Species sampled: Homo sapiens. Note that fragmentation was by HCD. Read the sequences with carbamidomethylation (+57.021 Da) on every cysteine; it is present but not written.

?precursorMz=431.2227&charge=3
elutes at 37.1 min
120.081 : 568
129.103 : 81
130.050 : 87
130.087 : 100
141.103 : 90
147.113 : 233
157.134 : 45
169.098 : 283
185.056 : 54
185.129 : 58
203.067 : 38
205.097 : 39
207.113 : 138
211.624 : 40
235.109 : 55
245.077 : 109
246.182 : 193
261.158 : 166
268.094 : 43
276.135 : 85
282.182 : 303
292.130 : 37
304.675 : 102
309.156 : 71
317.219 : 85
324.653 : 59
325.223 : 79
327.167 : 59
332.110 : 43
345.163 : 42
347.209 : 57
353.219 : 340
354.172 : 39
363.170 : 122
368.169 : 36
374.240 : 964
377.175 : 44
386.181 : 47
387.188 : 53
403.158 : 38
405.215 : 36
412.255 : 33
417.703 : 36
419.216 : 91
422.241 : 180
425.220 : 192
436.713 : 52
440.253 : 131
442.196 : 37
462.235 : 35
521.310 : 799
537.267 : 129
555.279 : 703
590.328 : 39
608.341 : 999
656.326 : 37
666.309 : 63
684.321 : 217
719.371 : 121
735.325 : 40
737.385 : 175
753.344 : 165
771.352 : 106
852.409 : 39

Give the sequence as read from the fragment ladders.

The precursor appears at m/z 431.2227 with charge 3+; its neutral mass is 1290.646 Da.

y-ion ladder, read starting at the C-terminus, from H2O plus a proton (19.018):
y1 147.113: +128.095 = K
y2 246.182: +99.069 = V
y3 317.219: +71.037 = A
y4 374.240: +57.021 = G
y5 521.310: +147.070 = F
y6 608.341: +87.031 = S
y7 737.385: +129.044 = E
y8 852.409: +115.024 = D
Gap from the last y ion to MH+: 439.24 = a gap that this step does not resolve

With a proton (1.007) as the starting point, the b ladder from the N-terminus reads:
b2 169.098: +168.091 = a gap (could be A + P, in either order)
b3 282.182: +113.084 = L/I
b4 353.219: +71.037 = A
b5 440.253: +87.034 = S
b6 555.279: +115.026 = D
b7 684.321: +129.042 = E
b8 771.352: +87.031 = S

These singly charged ions give only part of the sequence: [168.091 Da]LASDESFGAVK. L stands for leucine or isoleucine, which have the same mass.

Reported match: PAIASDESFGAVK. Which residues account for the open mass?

168.091 Da is PA, whose residues add up to 168.090.
The whole peptide comes to 1290.646 Da, against 1290.646 measured.

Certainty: 99%
Peak assignments: 608.341 [y(6)+]; 374.240 [y(4)+]; 521.310 [y(5)+]; 555.279 [b(6)+]; 120.081 [imm F]; 353.219 [b(4)+]; 282.182 [b(3)+]; 169.098 [b(2)+]; 147.113 [y(1)+]; 684.321 [b(7)+]; 246.182 [y(2)+]; 425.220 [parent-H2O+++]; 422.241 [b(5)-H2O+]; 737.385 [y(7)+]; 261.158 [y(5)++]; 753.344 [b(8)-H2O+]; 207.113 [internal SF-CO]; 440.253 [b(5)+]; 537.267 [b(6)-H2O+]; 363.170 [internal SFGA]; 719.371 [y(7)-H2O+]; 245.077 [internal DE]; 771.352 [b(8)+]; 304.675 [y(6)++]; 130.087 [y(1)-NH3+]; 141.103 [a(2)+]; 317.219 [y(3)+]; 276.135 [internal FGA]; 129.103 [y(1)-H2O+]; 325.223 [a(4)+]; 666.309 [b(7)-H2O+]; 185.129 [internal AI]; 235.109 [internal SF]; 185.056 [internal SD-H2O]; 387.188 [internal IASD]; 157.134 [internal AI-CO]; 332.110 [internal SDE]; 590.328 [y(6)-H2O+]; 205.097 [internal FG]; 852.409 [y(8)+]; 203.067 [internal SD]; 292.130 [internal SFG]; 656.326 [a(7)+]; 417.703 [y(8)-H2O++]; 412.255 [a(5)+]